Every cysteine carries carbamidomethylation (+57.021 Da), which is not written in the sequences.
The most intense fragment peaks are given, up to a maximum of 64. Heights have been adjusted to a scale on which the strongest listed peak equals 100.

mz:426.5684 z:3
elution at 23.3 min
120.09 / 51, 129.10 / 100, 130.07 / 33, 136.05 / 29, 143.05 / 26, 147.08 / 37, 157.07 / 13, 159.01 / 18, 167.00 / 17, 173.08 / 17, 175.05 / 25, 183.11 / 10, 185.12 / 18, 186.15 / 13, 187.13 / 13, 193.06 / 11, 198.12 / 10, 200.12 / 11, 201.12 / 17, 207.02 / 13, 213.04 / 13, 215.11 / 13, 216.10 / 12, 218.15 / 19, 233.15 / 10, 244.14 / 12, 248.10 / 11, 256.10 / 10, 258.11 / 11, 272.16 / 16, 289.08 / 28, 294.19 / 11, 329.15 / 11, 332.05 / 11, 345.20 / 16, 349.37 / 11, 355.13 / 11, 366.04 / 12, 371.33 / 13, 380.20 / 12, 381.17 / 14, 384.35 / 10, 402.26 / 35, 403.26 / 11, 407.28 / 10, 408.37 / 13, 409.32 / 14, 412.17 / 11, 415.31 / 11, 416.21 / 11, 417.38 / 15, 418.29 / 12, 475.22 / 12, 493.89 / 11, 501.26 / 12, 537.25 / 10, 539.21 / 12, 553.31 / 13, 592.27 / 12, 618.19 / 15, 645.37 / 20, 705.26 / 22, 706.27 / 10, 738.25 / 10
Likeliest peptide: KCSVTNSVIAAK
Match probability: 0.99
Elemental formula: C53H96N16O18S | Matched intensity: 28% | From protein: 40S ribosomal protein S21 (A0A913WTC3) | Taxon: Exaiptasia diaphana | Observed mass: 1276.683 Da
Annotated peaks:
120.09 / 51 "?", 129.10 / 100 "y1-H2O", 130.07 / 33 "?", 136.05 / 29 "?", 143.05 / 26 "?", 147.08 / 37 "y1", 157.07 / 13 "?", 159.01 / 18 "?", 167.00 / 17 "?", 173.08 / 17 "?", 175.05 / 25 "?", 183.11 / 10 "?", 185.12 / 18 "?", 186.15 / 13 "?", 187.13 / 13 "?", 193.06 / 11 "?", 198.12 / 10 "?", 200.12 / 11 "y2-H2O", 201.12 / 17 "y2-NH3", 207.02 / 13 "?", 213.04 / 13 "?", 215.11 / 13 "?", 216.10 / 12 "?", 218.15 / 19 "y2", 233.15 / 10 "?", 244.14 / 12 "?", 248.10 / 11 "?", 256.10 / 10 "?", 258.11 / 11 "?", 272.16 / 16 "y3-NH3 or b2-NH3", 289.08 / 28 "b2 or y3", 294.19 / 11 "?", 329.15 / 11 "?", 332.05 / 11 "?", 345.20 / 16 "?", 349.37 / 11 "?", 355.13 / 11 "?", 366.04 / 12 "?", 371.33 / 13 "?", 380.20 / 12 "?", 381.17 / 14 "?", 384.35 / 10 "?", 402.26 / 35 "y4", 403.26 / 11 "y4 isotope", 407.28 / 10 "?", 408.37 / 13 "?", 409.32 / 14 "?", 412.17 / 11 "?", 415.31 / 11 "?", 416.21 / 11 "?", 417.38 / 15 "?", 418.29 / 12 "?", 475.22 / 12 "b4", 493.89 / 11 "?", 501.26 / 12 "y5", 537.25 / 10 "?", 539.21 / 12 "?", 553.31 / 13 "?", 592.27 / 12 "?", 618.19 / 15 "?", 645.37 / 20 "?", 705.26 / 22 "?", 706.27 / 10 "?", 738.25 / 10 "?"

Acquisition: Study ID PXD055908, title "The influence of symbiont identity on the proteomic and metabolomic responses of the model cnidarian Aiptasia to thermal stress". Source species: Exaiptasia diaphana. The sample: material: host tissue fraction (symbionts removed). The protease here was trypsin. Instrument and fragmentation method: Orbitrap Fusion Lumos, HCD. Fragment m/z values are accurate only to about 0.5.